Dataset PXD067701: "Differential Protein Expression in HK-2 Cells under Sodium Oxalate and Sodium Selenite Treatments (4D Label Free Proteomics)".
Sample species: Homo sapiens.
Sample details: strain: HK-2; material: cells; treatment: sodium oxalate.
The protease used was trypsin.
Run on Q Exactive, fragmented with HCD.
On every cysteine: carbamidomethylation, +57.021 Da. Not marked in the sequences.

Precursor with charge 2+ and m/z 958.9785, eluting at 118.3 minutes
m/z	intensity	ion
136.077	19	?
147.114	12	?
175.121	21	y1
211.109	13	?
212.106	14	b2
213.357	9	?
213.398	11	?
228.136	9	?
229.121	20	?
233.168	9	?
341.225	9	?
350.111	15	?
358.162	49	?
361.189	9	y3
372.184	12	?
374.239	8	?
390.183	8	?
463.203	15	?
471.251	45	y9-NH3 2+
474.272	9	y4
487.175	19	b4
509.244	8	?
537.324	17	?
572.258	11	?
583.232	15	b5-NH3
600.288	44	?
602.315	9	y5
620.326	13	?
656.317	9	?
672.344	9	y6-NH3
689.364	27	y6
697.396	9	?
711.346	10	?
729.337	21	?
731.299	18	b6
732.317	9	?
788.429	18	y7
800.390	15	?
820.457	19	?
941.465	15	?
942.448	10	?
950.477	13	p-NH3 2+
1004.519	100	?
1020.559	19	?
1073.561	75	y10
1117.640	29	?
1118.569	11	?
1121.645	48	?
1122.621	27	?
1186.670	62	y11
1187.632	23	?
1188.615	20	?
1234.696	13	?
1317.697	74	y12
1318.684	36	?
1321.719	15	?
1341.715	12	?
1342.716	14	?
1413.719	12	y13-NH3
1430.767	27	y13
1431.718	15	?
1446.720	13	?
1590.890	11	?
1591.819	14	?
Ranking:
1. NPDCLMIDGLVSQLGER (confident, 99%)
Calculated mass: 1915.9132 Da | Error: +15.3 ppm | Organism: Homo sapiens | Precursor neutral mass: 1915.942 Da | Peptide ends: one end was not made by the enzyme | Stretches of unproven order: N1-P2, D3-C4, D8-L10, G15-E16